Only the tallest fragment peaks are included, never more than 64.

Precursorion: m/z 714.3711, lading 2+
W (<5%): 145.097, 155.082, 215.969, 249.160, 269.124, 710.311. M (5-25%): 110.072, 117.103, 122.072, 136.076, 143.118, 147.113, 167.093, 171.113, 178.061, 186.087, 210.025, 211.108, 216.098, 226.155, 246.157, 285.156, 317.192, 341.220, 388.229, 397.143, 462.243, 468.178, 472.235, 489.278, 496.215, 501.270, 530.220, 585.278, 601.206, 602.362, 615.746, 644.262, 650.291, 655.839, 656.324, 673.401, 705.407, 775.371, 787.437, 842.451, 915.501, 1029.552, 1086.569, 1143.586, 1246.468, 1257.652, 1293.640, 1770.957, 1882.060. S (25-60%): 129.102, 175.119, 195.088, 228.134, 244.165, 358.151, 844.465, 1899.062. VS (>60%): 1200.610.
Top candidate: VQGGGNAGNALTAAAR
Probability: 99%
Runners-up: none
Formula: C57H98N22O21
Calculated mass: 1426.7277 Da
Mass error: -0.0 ppm
Protein match: Carbohydrate kinase PfkB domain-containing protein (LOC100833701, I1I058)
Protein positions: 44-59
Species: Brachypodium distachyon
Measured neutral mass: 1426.728 Da
Assigned peaks: 175.12 (y1), 186.09 (int QG), 211.11 (b2-NH3), 228.13 (b2), 246.16 (y2), 285.16 (b3), 317.19 (y3), 388.23 (y4), 489.28 (y5), 496.22 (b6-NH3), 602.36 (y6), 655.84 (y15-H2O^2), 656.32 (y15-NH3^2), 673.40 (y7), 787.44 (y8), 844.47 (y9), 915.50 (y10), 1029.55 (y11), 1086.57 (y12), 1143.59 (y13), 1200.61 (y14)

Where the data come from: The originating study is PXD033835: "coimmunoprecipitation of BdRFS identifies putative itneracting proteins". The sample material stems from Brachypodium distachyon. The study looks for proteins that interact with the Brachypodium distachyon Regulator of Stress and Flowering protein (BdRFS) in healthy leaf tissue. An N-terminally His-SUMO-tagged BdRFS, truncated by its first 45 residues to make it soluble, was used as bait for co-immunoprecipitation, and the eluted proteins were identified by LC-MS/MS. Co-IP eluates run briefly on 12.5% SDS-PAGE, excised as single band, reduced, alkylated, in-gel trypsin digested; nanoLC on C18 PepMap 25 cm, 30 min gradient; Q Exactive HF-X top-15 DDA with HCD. Sample details: material: leaf; health: healthy; extract: co-immunoprecipitation eluate, in-gel trypsin digest. Digestion of the proteins employed trypsin. Fragments with a clear isotope pattern were recalculated as singly charged ions.